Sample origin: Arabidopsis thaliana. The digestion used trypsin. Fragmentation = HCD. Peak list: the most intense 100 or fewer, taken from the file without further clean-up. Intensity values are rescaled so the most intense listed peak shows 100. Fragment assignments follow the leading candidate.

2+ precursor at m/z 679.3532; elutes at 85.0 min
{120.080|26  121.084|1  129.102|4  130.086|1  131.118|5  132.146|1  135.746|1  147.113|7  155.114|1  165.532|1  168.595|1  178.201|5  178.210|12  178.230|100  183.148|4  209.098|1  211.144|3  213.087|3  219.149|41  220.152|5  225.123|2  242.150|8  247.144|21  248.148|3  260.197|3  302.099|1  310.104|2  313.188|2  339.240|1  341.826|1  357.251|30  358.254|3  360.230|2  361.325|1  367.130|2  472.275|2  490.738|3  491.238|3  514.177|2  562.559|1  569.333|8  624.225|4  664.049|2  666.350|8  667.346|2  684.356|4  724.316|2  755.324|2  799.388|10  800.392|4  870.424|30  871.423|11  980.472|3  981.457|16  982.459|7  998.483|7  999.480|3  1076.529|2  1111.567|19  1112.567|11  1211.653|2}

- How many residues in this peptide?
  12 amino acid residues.

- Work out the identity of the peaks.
  immonium F	120.080
immonium F+i	121.084
y1-H2O	129.102
y1-NH3	130.086
y1	147.113
int(PL-CO)	183.148
int(PL)	211.144
int(S(+27.99)P)	213.087
a2	219.149
a2+i	220.152
int(LQ)	242.150
b2	247.144
b2+i	248.148
y2	260.197
int(ADS(+27.99))	302.099
int(LQA)	313.188
y3-H2O	339.240
y3	357.251
y3+i	358.254
b3	360.230
y4	472.275
y9-H2O²⁺	490.738
y9-H2O²⁺+i	491.238
y5	569.333
y6-H2O	666.350
y6	684.356
y7	799.388
y7+i	800.392
y8	870.424
y8+i	871.423
y9-H2O	980.472
y9-NH3	981.457
y9-NH3+i	982.459
y9	998.483
y9+i	999.480
y10	1111.567
y10+i	1112.567

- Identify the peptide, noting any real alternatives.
  FVLQADS(+27.99)PDPLK 0.90

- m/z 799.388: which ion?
  The peak at m/z 799.388 is the ion y7, which here means the last 7 residues (DSPDPLK), charge 1+.

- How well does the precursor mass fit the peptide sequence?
  The m/z should be 679.3535 in theory, so the error is -0.5 ppm.

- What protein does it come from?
  Histone chaperone ASF1B (ASF1B, Q9LS09), residues 72 to 83; the same sequence is also encoded elsewhere (other genes: 1).